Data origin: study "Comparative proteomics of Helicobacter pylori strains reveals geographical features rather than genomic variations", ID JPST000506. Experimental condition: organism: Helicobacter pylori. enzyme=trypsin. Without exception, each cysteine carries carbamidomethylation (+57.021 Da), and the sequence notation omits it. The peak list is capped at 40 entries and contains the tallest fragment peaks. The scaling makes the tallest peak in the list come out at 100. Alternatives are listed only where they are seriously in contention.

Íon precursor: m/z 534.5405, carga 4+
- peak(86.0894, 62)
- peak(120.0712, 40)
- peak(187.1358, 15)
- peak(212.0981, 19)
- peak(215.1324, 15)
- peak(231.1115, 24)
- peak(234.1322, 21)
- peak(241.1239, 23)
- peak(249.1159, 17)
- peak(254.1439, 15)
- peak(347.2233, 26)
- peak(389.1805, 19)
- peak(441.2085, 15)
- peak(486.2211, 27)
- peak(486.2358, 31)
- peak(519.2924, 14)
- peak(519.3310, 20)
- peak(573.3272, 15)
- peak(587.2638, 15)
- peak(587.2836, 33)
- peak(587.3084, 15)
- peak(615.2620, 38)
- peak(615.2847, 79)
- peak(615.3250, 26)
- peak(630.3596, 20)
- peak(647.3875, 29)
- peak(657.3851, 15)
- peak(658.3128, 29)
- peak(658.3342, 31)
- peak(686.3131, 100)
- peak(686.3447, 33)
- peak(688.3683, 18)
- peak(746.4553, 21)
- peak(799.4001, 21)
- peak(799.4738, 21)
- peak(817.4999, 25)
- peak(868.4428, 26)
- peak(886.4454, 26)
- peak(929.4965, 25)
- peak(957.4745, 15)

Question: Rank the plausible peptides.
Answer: REAEEAISAFTLAVQTALSK 0.99

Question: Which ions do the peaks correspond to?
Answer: 347.2233 = y3, 486.2358 = b4, 519.3310 = y5, 587.2836 = a5, 615.2620 = b5, 630.3596 = y6-17, 647.3875 = y6, 686.3131 = b6, 686.3447 = b13-18^2+, 746.4553 = y7, 799.4001 = b7, 799.4738 = y8-18, 817.4999 = y8, 868.4428 = b8-18, 886.4454 = b8, 957.4745 = b9

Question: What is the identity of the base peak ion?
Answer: m/z 686.3131 corresponds to b6, i.e. the first 6 residues (REAEEA), charge 1+.

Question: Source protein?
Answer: DNA-binding protein HU (EGW01_05650, A0A2T6W2C3, Helicobacter pylori), residues 20 to 39.

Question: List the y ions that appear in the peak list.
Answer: y3, y5, y6, y7 and y8.

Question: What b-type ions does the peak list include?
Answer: b4, b5, b6, b7, b8 and b9.